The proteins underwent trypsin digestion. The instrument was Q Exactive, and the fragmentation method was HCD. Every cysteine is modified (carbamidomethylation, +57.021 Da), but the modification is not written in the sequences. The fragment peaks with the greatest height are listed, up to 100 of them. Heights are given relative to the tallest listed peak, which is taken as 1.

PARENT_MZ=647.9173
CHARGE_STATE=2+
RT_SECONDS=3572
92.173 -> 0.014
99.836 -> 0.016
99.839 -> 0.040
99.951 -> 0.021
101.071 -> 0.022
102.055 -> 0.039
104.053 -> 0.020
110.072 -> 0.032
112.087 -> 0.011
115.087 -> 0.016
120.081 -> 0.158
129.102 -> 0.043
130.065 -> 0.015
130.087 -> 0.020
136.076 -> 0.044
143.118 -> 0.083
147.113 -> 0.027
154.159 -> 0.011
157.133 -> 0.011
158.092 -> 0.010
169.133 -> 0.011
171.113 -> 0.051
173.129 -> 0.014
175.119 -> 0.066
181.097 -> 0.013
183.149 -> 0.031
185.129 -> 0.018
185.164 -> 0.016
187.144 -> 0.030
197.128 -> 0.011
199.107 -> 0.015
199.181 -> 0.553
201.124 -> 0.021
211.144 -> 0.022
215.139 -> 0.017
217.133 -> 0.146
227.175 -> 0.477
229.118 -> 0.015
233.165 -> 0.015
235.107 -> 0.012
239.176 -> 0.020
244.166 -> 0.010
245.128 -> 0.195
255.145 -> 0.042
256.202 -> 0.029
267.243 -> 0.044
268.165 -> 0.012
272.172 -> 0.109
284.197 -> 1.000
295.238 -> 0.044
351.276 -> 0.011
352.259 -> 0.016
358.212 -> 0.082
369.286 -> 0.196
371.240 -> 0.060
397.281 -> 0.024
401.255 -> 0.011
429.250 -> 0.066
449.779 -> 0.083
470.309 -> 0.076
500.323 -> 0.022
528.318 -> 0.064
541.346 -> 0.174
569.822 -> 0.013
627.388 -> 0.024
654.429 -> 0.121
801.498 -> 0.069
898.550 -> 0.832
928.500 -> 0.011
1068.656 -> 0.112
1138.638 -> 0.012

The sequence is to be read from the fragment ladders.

The 2+ precursor at m/z 647.9173 corresponds to a neutral mass of 1293.820 Da.

The y series is read from the C-terminus and starts from water plus a proton (19.018):
y1 175.119: +156.101 = R
y2 272.172: +97.053 = P
y3 371.240: +99.068 = V
y4 470.309: +99.069 = V
y5 541.346: +71.037 = A
y6 654.429: +113.083 = L/I
y7 801.498: +147.069 = F
y8 898.550: +97.052 = P
y10 1068.656: +170.106 = a mass that would fit A + V, or G + L/I
What remains between the final y ion and the whole peptide (MH+)? 226.17 = tentatively L/I + L/I

The b series is read from the N-terminus and starts from a proton (1.007):
b2 227.175: +226.168 = tentatively L/I + L/I
b3 284.197: +57.022 = G
b4 397.281: +113.084 = L/I

These singly charged ions give only part of the sequence: [226.168]GLPFLAVVPR. Each L may be isoleucine.

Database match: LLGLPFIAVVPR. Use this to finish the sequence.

LL weighs 226.168, for the gap of 226.168.
The whole peptide comes to 1293.817 Da, against 1293.820 measured.

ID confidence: high, 99%
Annotation: {"112.087": "Imm-R-NH3", "120.081": "Imm-F", "143.118": "int. LG-CO", "157.133": "int. IA-CO", "158.092": "y1-NH3", "169.133": "int. VP-CO", "171.113": "int. LG", "175.119": "y1", "183.149": "int. LP-CO", "185.129": "int. IA", "197.128": "int. VP", "199.181": "a2", "211.144": "int. LP", "217.133": "int. PF-CO", "227.175": "b2", "245.128": "int. PF", "255.145": "y2-NH3", "256.202": "a3", "268.165": "int. GLP", "272.172": "y2", "284.197": "b3", "358.212": "int. LPF", "369.286": "a4", "371.240": "y3", "397.281": "b4", "401.255": "y7++", "429.250": "int. PFIA", "449.779": "y8++", "470.309": "y4", "528.318": "int. PFIAV", "541.346": "y5", "627.388": "int. PFIAVV", "654.429": "y6", "801.498": "y7", "898.550": "y8", "1068.656": "y10"}